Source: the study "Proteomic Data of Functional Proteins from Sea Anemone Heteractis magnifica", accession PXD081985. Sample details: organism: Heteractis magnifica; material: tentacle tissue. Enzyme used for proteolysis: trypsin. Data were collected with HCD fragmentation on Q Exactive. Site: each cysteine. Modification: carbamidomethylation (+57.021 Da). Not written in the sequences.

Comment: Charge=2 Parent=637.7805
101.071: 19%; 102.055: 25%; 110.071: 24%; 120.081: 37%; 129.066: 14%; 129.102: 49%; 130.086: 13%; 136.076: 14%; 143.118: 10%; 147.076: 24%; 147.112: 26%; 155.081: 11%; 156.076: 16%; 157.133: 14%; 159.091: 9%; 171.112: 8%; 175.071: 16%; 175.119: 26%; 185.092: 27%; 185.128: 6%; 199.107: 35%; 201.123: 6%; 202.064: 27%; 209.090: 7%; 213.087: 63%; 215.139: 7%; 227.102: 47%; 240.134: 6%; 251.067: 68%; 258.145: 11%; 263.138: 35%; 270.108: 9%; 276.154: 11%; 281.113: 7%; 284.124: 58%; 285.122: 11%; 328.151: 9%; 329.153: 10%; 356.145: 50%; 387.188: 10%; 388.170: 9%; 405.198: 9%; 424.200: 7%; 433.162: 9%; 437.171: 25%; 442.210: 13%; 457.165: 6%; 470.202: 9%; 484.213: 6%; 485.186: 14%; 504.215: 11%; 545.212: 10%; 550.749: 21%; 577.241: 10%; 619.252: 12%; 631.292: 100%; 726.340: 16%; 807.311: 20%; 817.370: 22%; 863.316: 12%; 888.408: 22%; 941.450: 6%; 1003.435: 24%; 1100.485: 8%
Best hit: SSPDAWPEEEK, very high, 99%
Modifications: none
Elemental formula: C55H79N13O22
Intensity explained: 42%
Bonds covered: 8 of 10
Measured neutral mass: 1273.546 Da
Order not shown by the fragments: P7-E8
Explained peaks:
y1: 147.112
y2: 276.154
y3: 405.198
y5: 631.292
y6: 817.370
y7: 888.408
y8: 1003.435
y9: 1100.485
y9^2: 550.749
b2: 175.071
y1-H2O: 129.102
y1-NH3: 130.086
y2-H2O: 258.145
y3-H2O: 387.188
y3-NH3: 388.170
a2: 147.076
internal PDA: 284.124
internal PEE: 356.145
internal PDAW: 470.202
internal PEEE: 485.186
imm E: 102.055
imm W: 159.091